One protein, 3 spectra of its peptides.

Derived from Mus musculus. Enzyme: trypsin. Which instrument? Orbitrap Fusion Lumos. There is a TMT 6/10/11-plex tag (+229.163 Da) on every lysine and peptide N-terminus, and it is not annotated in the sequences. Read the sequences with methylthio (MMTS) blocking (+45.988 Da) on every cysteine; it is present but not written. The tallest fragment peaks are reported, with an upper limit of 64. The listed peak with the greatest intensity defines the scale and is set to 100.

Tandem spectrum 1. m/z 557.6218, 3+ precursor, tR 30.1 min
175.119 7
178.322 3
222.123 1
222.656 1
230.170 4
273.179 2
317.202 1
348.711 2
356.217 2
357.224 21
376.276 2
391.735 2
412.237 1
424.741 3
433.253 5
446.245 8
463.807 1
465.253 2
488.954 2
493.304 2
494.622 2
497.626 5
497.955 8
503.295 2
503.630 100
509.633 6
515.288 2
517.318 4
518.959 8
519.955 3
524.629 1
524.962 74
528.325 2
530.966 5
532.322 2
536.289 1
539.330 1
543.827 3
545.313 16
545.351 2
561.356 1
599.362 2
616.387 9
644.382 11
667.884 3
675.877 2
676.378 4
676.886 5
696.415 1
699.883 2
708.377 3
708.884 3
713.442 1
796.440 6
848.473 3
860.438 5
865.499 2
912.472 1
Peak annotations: 524.962 [prec-H3PO4(3+)] | 357.224 [y6(2+)] | 545.313 [b3] | 644.382 [b4] | 616.387 [y5] | 446.245 [b2] | 175.119 [y1] | 860.438 [b6-H3PO4] | 230.170 [tag ion] | 517.318 [a3] | 599.362 [y5-NH3] | 391.735 [y7-H3PO4(2+)] | 465.253 [y8-H3PO4(2+)] | 528.325 [y4-NH3] | 545.351 [y4] | 273.179 [y4(2+)] | 348.711 [y6-NH3(2+)] | 699.883 [b11-H3PO4(2+)] | 536.289 [prec-CH4SO(3+)] | 222.656 [y3(2+)] | 317.202 [b1] | 713.442 [y6] | 539.330 [int. PATLR] | 696.415 [y6-NH3]
Plausible peptides:
#1 SEVVM[Oxidation]S[Phospho]PATLRR (99%)

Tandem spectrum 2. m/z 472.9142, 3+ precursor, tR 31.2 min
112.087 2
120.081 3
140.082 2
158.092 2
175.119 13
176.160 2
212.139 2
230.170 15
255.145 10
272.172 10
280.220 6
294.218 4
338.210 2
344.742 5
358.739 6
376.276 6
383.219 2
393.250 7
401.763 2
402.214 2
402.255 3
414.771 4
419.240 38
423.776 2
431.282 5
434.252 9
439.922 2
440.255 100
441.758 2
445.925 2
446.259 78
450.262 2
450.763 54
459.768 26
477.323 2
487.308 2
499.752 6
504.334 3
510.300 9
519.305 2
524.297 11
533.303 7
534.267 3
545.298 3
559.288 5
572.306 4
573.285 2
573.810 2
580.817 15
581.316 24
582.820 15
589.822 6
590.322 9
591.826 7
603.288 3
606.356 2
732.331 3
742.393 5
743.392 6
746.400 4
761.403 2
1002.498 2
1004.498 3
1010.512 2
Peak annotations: 440.255 [prec-H3PO4(3+)] | 450.763 [b4-H3PO4(2+)] | 419.240 [y3] | 230.170 [tag ion] | 175.119 [y1] | 524.297 [b5-H3PO4(2+)] | 272.172 [y2] | 255.145 [y2-NH3] | 393.250 [b3-H3PO4(2+)] | 499.752 [b4(2+)] | 358.739 [b2(2+)] | 294.218 [b1(2+)] | 120.081 [imm. F] | 732.331 [y6-H3PO4] | 603.288 [y5-H3PO4] | 534.267 [y4] | 158.092 [y1-NH3] | 402.214 [y3-NH3] | 112.087 [imm. R-NH3] | 573.285 [b5(2+)]
Plausible peptides:
#1 KES[Phospho]DFPR (99%)

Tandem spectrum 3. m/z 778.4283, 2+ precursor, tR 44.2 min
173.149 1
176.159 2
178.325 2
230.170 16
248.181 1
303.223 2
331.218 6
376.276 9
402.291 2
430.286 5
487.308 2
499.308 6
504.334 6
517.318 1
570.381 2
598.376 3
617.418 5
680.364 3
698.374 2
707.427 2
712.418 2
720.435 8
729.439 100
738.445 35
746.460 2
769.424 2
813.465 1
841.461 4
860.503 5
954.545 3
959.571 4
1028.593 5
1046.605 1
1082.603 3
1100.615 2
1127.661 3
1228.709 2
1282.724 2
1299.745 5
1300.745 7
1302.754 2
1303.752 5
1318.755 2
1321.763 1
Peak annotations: 729.439 [prec-H3PO4(2+)] | 230.170 [tag ion] | 376.276 [y1] | 331.218 [b1] | 499.308 [b3-H3PO4] | 504.334 [y2] | 1028.593 [y7-H3PO4] | 860.503 [y5] | 430.286 [b2] | 617.418 [y3] | 841.461 [b6-H3PO4] | 959.571 [y6] | 1127.661 [y8-H3PO4] | 954.545 [b7-H3PO4] | 598.376 [b4-H3PO4] | 1082.603 [b8-H3PO4] | 746.460 [y4] | 402.291 [a2] | 769.424 [prec-H2O(2+)] | 303.223 [a1] | 712.418 [b5-H3PO4] | 487.308 [y2-NH3]
Plausible peptides:
#1 TVS[Phospho]VNEIQK (99%)

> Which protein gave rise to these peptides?
Xin actin-binding repeat-containing protein 2 (Xirp2, Q4U4S6).